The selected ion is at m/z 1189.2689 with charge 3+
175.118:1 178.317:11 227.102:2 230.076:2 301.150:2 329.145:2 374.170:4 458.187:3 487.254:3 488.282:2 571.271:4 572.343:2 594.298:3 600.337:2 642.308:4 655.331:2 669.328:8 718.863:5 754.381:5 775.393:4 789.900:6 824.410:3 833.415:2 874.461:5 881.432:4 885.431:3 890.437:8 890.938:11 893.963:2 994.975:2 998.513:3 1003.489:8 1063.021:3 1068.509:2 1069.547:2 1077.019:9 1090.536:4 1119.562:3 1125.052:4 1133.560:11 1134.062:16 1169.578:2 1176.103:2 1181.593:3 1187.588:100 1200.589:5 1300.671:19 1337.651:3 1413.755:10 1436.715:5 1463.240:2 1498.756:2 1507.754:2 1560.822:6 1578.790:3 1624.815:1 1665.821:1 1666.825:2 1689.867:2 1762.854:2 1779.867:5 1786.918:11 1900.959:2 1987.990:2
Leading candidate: GGDVELAKDIAMHVAASNPEFLLPSEVSAEAIER
Certainty: almost certain
Modifications: none
Monoisotopic mass: 3564.7770 Da
Matched intensity: 90%
Cleavages seen: 25 of 33
Observed mass: 3564.785 Da
Labelled peaks:
ion	m/z
y1	175.118
int PE	227.102
b3	230.076
a4	301.150
b4	329.145
int PEF	374.170
b5	458.187
int PEFL	487.254
y4	488.282
b6	571.271
y11²⁺	594.298
int PEFLL	600.337
b7	642.308
b13²⁺	669.328
b14²⁺	718.863
b15²⁺	754.381
y7	775.393
b16²⁺	789.900
b17-H2O²⁺	824.410
b17²⁺	833.415
y8	874.461
b18-H2O²⁺	881.432
b9	885.431
b18²⁺	890.437
b18²⁺ 13C	890.938
y16²⁺	893.963
b20-NH3²⁺	994.975
b10	998.513
b21-NH3²⁺	1068.509
b11	1069.547
b21²⁺	1077.019
y10	1090.536
b22-NH3²⁺	1125.052
b22²⁺	1133.560
b22²⁺ 13C	1134.062
y11-H2O	1169.578
b23-NH3²⁺	1181.593
y11	1187.588
b12	1200.589
y12	1300.671
b13	1337.651
y13	1413.755
b14	1436.715
b15	1507.754
y14	1560.822
b16	1578.790
b17	1665.821
b17 13C	1666.825
y15	1689.867
b18-NH3	1762.854
b18	1779.867
y16	1786.918
y17	1900.959
y18	1987.990

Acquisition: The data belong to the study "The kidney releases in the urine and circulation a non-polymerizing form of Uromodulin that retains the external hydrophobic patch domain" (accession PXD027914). The sample: organism: Homo sapiens; method: Orbitrap Fusion Lumos, trypsin digest, EThcD. The peptides come from proteins digested with trypsin. Fragment ions were generated by HCD.